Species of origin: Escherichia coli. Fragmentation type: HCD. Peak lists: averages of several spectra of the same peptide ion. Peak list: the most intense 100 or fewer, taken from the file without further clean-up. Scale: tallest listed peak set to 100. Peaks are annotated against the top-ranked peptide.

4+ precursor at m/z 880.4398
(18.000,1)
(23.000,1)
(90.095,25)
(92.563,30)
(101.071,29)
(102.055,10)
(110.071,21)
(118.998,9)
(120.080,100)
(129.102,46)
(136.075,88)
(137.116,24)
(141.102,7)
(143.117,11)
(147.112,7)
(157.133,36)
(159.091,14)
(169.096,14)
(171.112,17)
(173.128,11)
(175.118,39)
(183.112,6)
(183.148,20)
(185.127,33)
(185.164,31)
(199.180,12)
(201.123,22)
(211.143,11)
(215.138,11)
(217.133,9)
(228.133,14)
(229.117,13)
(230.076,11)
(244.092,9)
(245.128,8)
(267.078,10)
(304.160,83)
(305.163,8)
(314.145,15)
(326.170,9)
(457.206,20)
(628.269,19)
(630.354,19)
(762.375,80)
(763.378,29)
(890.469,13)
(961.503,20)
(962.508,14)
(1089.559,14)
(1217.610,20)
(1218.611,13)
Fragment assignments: y1 +R 175.12 | y2 +E 304.16 | y6 762.38 | y7 +K 890.47 | y8 +A 961.50 | y9 +Q 1089.56 | y10 +Q 1217.61 | b2 +AL 185.13 | a2 157.13 | internal GL-CO 143.12 | internal GL 171.11 | internal PF-CO 217.13 | internal LN 228.13 | internal DN 230.08 | internal EN 244.09 | internal PF 245.13 | internal YC 267.08 | internal NAQ 314.15 | internal PPFD 457.21 | internal PPFDNG 628.27 | imm. Q 101.07 | imm. E 102.06 | imm. F 120.08 | imm. Y 136.08 | y2 isotope 305.16 | y6 isotope 763.38 | y8 isotope 962.51 | y10 isotope 1218.61
Peptide matches:
1. ALYCTENNPPFDNGLLNAQLLQQAKPFVDER | 90%
Modified residues: none
Calculated mass: 3517.7300 Da
From protein: Glutamate synthase [NADPH] large chain (gltB, P09831)
Position in protein: 1198-1228
Taxon: Escherichia coli
Order not shown by the fragments: A1-L2, Y3-L21, P26-D29